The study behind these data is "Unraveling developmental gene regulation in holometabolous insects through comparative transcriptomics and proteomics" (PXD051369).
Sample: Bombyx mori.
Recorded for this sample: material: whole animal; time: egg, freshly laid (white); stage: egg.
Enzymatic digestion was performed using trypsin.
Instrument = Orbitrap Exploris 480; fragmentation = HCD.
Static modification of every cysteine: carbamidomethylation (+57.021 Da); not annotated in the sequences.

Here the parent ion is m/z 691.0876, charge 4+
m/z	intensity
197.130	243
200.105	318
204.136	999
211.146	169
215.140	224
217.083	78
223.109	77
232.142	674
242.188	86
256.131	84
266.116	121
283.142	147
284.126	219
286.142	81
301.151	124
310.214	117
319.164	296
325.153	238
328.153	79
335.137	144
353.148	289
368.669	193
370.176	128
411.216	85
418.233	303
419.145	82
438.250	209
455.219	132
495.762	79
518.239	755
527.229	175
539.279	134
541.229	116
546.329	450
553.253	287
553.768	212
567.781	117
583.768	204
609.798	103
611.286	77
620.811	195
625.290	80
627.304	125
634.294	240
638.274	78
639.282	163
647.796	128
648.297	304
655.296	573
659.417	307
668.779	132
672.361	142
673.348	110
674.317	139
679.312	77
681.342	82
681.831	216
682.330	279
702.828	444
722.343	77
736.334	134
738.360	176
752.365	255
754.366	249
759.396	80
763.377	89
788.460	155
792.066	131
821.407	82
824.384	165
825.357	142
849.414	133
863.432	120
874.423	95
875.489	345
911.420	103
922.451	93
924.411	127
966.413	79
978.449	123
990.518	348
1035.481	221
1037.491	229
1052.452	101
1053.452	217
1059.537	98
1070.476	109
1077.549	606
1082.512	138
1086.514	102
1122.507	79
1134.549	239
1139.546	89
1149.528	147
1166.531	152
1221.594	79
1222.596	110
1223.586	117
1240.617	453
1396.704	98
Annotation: 204.136 [y2] | 319.164 [y3] | 418.233 [y4] | 546.329 [y5] | 659.417 [y6] | 788.460 [y7] | 875.489 [y8] | 438.250 [y8^2+] | 990.518 [y9] | 495.762 [y9^2+] | 1077.549 [y10] | 539.279 [y10^2+] | 1240.617 [y11] | 620.811 [y11^2+] | 1396.704 [y13] | 763.377 [y14^2+] | 1082.512 [y20^2+] | 200.105 [b2] | 301.151 [b3] | 1059.537 [y10-18] | 1222.596 [y11-18] | 1223.586 [y11-17] | 283.142 [b3-18] | 284.126 [b3-17] | 370.176 [b4-18] | 824.384 [b8-18] | 911.420 [b9-18] | 553.253 [b11-18^2+] | 609.798 [b12-18^2+] | 674.317 [b13-18^2+] | 702.828 [b14-18^2+] | 752.365 [b15-18^2+] | 978.449 [b19-18^2+] | 211.146 [internal-PI] | 217.083 [internal-SE] | 242.188 [internal-IK] | 286.142 [internal-TSP] | 419.145 [internal-SDSE] | 455.219 [internal-PIED] | 679.312 [internal-PIEDSH]
Proposed sequence: QATSPIEDSHGIEGVYSDSEIKVDGK 0.99
Molecular formula: C117H185N31O46
Calculated mass: 2760.3090 Da
Precursor mass error: +4.4 ppm
Residues the ladder does not order: Q1-A2, S4-I6, E7-I12, G14-V15, G25-K26